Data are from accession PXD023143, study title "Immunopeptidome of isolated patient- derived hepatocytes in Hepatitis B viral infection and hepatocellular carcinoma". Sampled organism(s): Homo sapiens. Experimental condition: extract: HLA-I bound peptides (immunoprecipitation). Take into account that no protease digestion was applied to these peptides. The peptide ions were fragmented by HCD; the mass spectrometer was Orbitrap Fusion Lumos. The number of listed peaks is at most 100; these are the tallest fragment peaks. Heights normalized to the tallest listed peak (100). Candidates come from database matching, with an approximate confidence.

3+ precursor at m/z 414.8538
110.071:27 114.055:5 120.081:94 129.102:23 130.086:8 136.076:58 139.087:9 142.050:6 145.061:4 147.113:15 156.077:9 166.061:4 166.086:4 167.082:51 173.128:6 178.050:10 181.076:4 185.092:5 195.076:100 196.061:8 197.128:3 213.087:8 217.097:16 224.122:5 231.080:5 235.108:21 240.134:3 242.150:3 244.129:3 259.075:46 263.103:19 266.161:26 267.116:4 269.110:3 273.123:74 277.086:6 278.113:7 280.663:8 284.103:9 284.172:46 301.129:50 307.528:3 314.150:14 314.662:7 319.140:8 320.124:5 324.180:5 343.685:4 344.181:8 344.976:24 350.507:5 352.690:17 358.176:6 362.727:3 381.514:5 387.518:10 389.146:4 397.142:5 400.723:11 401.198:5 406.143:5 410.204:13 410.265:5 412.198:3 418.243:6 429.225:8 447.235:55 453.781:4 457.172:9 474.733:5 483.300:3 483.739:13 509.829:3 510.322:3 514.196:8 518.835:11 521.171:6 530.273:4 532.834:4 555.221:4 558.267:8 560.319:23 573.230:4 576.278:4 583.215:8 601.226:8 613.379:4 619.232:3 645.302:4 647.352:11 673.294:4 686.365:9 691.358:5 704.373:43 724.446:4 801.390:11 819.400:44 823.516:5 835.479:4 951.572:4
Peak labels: 147.113 is y1, 284.172 is y2, 447.235 is y3, 224.122 is y3^2+, 560.319 is y4, 280.663 is y4^2+, 647.352 is y5, 324.180 is y5^2+, 704.373 is y6, 352.690 is y6^2+, 819.400 is y7, 410.204 is y7^2+, 483.739 is y8^2+, 277.086 is b2, 129.102 is y1-H2O, 130.086 is y1-NH3, 266.161 is y2-H2O, 429.225 is y3-H2O, 686.365 is y6-H2O, 343.685 is y6-H2O^2+, 344.181 is y6-NH3^2+, 801.390 is y7-H2O, 401.198 is y7-H2O^2+, 474.733 is y8-H2O^2+, 213.087 is b2-CH4SO, 259.075 is b2-H2O, 406.143 is b3-H2O, 521.171 is b4-H2O, 619.232 is b6-CH4SO, 145.061 is int GS, 235.108 is int FD-CO, 263.103 is int FD, 301.129 is int YH, 320.124 is int FDG, 110.071 is immonium H, 120.081 is immonium F, 136.076 is immonium Y
Sequence: EM[+15.9949]FDGSLYHK, firm, 99%
Precursor error: +0.7 ppm
Share of listed intensity explained: 56%
Bond coverage: 8 of 9
From protein: Delta(24)-sterol reductase (DHCR24, Q15392)
Residues: 483-492
Protein's organism: Homo sapiens
Measured neutral mass: 1241.540 Da